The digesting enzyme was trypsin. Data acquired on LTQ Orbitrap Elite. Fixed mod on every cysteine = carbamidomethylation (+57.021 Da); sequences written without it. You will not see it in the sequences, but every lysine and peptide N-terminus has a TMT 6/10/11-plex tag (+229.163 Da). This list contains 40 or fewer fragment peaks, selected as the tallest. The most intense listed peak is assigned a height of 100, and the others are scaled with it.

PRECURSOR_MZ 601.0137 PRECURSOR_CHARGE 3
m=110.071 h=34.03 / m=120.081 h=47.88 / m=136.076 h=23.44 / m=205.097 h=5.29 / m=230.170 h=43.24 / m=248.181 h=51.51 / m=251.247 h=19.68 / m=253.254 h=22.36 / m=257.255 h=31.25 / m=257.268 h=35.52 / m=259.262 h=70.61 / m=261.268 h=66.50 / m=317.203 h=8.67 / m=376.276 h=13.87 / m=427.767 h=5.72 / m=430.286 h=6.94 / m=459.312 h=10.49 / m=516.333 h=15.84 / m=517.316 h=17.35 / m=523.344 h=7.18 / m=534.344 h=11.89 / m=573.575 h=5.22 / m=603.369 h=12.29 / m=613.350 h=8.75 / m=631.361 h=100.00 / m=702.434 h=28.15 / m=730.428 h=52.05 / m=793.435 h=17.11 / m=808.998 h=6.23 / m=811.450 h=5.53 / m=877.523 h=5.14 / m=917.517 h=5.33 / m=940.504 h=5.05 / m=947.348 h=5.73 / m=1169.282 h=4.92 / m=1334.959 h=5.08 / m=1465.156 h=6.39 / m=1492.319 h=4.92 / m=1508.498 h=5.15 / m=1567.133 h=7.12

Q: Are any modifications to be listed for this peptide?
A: No modification to report.

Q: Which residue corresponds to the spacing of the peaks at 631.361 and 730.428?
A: Here the gap is 99.067, a match for valine (V) with its residue mass of 99.068.

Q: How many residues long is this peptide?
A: Number of residues: 13.

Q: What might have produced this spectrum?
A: SLSNVIFGGYGTK
P(correct): 99%

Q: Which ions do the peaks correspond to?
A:
376.276 → y1
534.344 → y3
811.450 → y6
317.203 → b1
430.286 → b2
517.316 → b3
631.361 → b4
730.428 → b5
459.312 → y2-H2O
516.333 → y3-H2O
793.435 → y6-H2O
940.504 → y7-H2O
613.350 → b4-H2O
603.369 → a4
702.434 → a5
205.097 → internal-FG
120.081 → imm F
136.076 → imm Y
230.170 → whole tag

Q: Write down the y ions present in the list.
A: y1, y3 and y6.

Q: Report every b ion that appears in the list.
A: b1, b2, b3, b4 and b5.